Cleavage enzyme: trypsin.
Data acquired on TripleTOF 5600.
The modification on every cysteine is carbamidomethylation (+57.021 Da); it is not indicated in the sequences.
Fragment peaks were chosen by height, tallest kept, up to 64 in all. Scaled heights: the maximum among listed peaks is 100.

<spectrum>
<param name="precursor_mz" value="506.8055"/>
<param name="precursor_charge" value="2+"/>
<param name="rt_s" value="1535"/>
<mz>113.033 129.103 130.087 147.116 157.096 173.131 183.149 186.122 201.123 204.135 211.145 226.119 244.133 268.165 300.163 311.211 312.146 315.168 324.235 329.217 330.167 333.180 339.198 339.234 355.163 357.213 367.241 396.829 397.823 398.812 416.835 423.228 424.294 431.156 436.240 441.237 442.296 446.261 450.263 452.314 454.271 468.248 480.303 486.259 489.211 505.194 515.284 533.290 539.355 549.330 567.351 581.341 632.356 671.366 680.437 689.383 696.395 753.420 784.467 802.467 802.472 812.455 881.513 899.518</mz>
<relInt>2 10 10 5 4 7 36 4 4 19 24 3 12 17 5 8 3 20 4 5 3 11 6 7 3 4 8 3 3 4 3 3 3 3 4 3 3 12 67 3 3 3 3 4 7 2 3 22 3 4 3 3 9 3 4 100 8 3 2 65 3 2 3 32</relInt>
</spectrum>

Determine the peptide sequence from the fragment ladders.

Converting the precursor at m/z 506.8055 (2+) to neutral mass gives 1011.596 Da.

The y ions, taken from the C-terminus, build up from water plus a proton (19.018):
y2 204.135: +185.117 = a gap that may be G + K (this step gives no order)
y3 333.180: +129.045 = E
y4 446.261: +113.081 = L/I
y5 533.290: +87.029 = S
y6 632.356: +99.066 = V
y7 689.383: +57.027 = G
y8 802.467: +113.084 = L/I
y9 899.518: +97.051 = P
Taking the last y ion from MH+ leaves 113.09 = L/I

Start at 1.007 (a proton) and follow the b series from the N-terminus:
b2 211.145: +210.138 = a gap that may be L/I + P (this step gives no order)
b? 567.351: +356.206 = an unresolved gap
b? 680.437: +113.086 = L/I
Last b ion to MH+ minus water: 314.16 = a gap that may be K + W, or Q + W (this step gives no order)

Combined: LPLGVSLE[gap 185.117]. These steps give only the mass of each gap. L stands for leucine or isoleucine, which have the same mass.

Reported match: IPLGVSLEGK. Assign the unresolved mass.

185.117 Da is GK, whose residues add up to 185.116.
Calculated mass 1011.596 Da; observed 1011.596 Da.

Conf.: 0.99
Assignments: {"y2": 204.14, "y3": 333.18, "y4": 446.26, "y5": 533.29, "y6": 632.36, "y7": 689.38, "y8": 802.47, "y9": 899.52, "y9++": 450.26, "b2": 211.15, "b6": 567.35, "b7": 680.44, "y1-H2O": 129.10, "y1-NH3": 130.09, "y2-H2O": 186.12, "y3-H2O": 315.17, "y5-H2O": 515.28, "y7-H2O": 671.37, "y9-H2O": 881.51, "a2": 183.15, "a6": 539.36, "internal-GV": 157.10, "internal-SL": 201.12, "internal-PLG": 268.17, "internal-SLE": 330.17, "internal-LGVS": 357.21}